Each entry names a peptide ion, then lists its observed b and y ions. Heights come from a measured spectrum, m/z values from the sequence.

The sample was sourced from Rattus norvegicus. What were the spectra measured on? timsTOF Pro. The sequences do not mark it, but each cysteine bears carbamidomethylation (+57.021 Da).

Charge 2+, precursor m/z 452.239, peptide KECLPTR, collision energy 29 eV
(258.145, 6) (b_2)
(276.167, 4) (y_2)
(373.219, 35) (y_3)
(418.175, 8) (b_3)
(486.303, 21) (y_4)
(531.260, 6) (b_4)
(628.312, 2) (b_5)
(646.334, 73) (y_5)
(729.360, 2) (b_6)
(775.377, 100) (y_6)

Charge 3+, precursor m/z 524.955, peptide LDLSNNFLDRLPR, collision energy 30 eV
(271.182, 80) (y_4++)
(342.202, 40) (b_3)
(385.256, 58) (y_3)
(541.357, 85) (y_4)
(616.331, 71) (y_10++)
(672.873, 100) (y_11++)
(730.386, 44) (y_12++)
(804.389, 28) (b_7)

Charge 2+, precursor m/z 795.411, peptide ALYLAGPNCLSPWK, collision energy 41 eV
(333.192, 52) (y_2)
(348.192, 88) (b_3)
(430.245, 100) (y_3)
(461.276, 92) (b_4)
(517.277, 33) (y_4)
(532.313, 42) (b_5)
(589.334, 60) (b_6)
(904.435, 45) (y_7)
(960.461, 51) (b_9)
(1001.487, 54) (y_8)
(1058.509, 49) (y_9)
(1129.546, 57) (y_10)
(1242.630, 36) (y_11)

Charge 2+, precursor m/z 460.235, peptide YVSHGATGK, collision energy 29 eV
(204.134, 9) (y_2)
(263.139, 9) (b_2)
(305.182, 11) (y_3)
(350.171, 2) (b_3)
(376.219, 8) (y_4)
(433.241, 38) (y_5)
(487.230, 8) (b_4)
(544.251, 10) (b_5)
(570.299, 25) (y_6)
(615.289, 4) (b_6)
(657.331, 100) (y_7)
(716.336, 7) (b_7)
(756.400, 13) (y_8)
(773.358, 6) (b_8)

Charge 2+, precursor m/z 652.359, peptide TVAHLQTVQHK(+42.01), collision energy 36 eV
(326.182, 32) (y_2)
(409.219, 48) (b_4)
(454.241, 49) (y_3)
(522.303, 36) (b_5)
(553.309, 52) (y_4)
(650.362, 21) (b_6)
(654.357, 27) (y_5)
(751.410, 46) (b_7)
(782.416, 100) (y_6)
(850.478, 38) (b_8)
(895.500, 17) (y_7)
(978.537, 9) (b_9)
(1032.558, 39) (y_8)
(1103.596, 28) (y_9)

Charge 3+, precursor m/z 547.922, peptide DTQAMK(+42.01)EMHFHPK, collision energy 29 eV
(244.166, 36) (y_2)
(333.180, 62) (y_5++)
(345.140, 57) (b_3)
(381.224, 68) (y_3)
(398.700, 92) (y_6++)
(463.221, 68) (y_7++)
(528.293, 66) (y_4)
(548.274, 86) (y_8++)
(613.794, 100) (y_9++)
(649.313, 86) (y_10++)
(665.352, 43) (y_5)
(763.866, 54) (y_12++)
(796.392, 52) (y_6)
(846.366, 50) (b_7)
(925.435, 34) (y_7)
(1095.540, 6) (y_8)
(1297.618, 51) (y_10)

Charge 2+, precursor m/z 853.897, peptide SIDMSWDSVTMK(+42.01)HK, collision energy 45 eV
(284.172, 49) (y_2)
(316.150, 100) (b_3)
(454.277, 19) (y_3)
(534.223, 36) (b_5)
(585.318, 44) (y_4)
(686.365, 77) (y_5)
(720.302, 47) (b_6)
(785.434, 29) (y_6)
(835.329, 48) (b_7)
(872.466, 33) (y_7)
(987.493, 72) (y_8)
(1173.572, 10) (y_9)
(1260.604, 6) (y_10)
(1391.645, 54) (y_11)
(1506.672, 28) (y_12)

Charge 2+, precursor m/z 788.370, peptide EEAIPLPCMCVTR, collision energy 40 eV
(330.130, 60) (b_3)
(375.235, 63) (y_3)
(443.214, 100) (b_4)
(826.337, 34) (y_6)
(910.434, 70) (b_8)
(923.390, 44) (y_7)
(1133.526, 88) (y_9)

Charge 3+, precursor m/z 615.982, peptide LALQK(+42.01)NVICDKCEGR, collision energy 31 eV
(298.213, 31) (b_3)
(426.271, 36) (b_4)
(462.687, 30) (y_7++)
(519.229, 44) (y_8++)
(521.214, 28) (y_4)
(568.763, 12) (y_9++)
(596.377, 28) (b_5)
(625.784, 37) (y_10++)
(649.309, 5) (y_5)
(710.420, 4) (b_6)
(710.837, 100) (y_11++)
(764.336, 14) (y_6)
(774.867, 53) (y_12++)
(809.488, 12) (b_7)
(831.409, 63) (y_13++)
(866.927, 34) (y_14++)
(922.572, 19) (b_8)
(924.366, 33) (y_7)
(1037.450, 13) (y_8)
(1136.519, 5) (y_9)
(1250.562, 16) (y_10)
(1548.726, 9) (y_12)

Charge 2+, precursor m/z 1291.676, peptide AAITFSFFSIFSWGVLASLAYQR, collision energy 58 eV
(537.278, 61) (y_4)
(591.314, 69) (b_6)
(737.394, 82) (y_6)
(808.431, 27) (y_7)
(885.451, 64) (b_8)
(921.515, 16) (y_8)
(972.483, 100) (b_9)
(1077.605, 52) (y_10)
(1085.567, 57) (b_10)
(1350.716, 52) (y_12)

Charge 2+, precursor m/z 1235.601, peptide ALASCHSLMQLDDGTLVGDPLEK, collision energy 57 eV
(486.292, 56) (y_4)
(601.319, 30) (y_5)
(640.287, 56) (b_6)
(658.341, 63) (y_6)
(840.403, 26) (b_8)
(1028.562, 44) (y_10)
(1442.640, 100) (b_13)
(1499.759, 55) (y_14)